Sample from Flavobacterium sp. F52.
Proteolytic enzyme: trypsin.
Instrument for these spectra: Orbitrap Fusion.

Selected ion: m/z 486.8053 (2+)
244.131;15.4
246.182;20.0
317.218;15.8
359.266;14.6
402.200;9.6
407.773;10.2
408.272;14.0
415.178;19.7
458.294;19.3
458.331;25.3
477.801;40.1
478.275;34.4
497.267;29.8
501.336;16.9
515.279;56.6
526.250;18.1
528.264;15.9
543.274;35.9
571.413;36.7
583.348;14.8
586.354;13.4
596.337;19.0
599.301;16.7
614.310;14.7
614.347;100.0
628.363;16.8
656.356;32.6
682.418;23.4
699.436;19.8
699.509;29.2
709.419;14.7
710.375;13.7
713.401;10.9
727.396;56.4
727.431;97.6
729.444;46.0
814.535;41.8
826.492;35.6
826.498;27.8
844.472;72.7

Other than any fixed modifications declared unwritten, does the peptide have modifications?
No reportable modification.

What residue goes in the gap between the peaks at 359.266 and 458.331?
The observed gap, 99.065, agrees with the residue mass of valine (V), 99.068.

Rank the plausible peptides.
GTDKIVLVK
Certainty: 99%

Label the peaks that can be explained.
246.182: y2; 359.266: y3; 458.331: y4; 571.413: y5; 699.509: y6; 814.535: y7; 407.773: y7²⁺; 458.294: y8²⁺; 402.200: b4; 515.279: b5; 614.347: b6; 727.431: b7; 826.498: b8; 497.267: b5-H2O; 596.337: b6-H2O; 709.419: b7-H2O; 586.354: a6; 699.436: a7; 477.801: prec-H2O²⁺

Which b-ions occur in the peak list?
b4, b5, b6, b7 and b8.

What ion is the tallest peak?
m/z 614.347 is identified as b6, representing the first 6 residues (GTDKIV), charge 1+.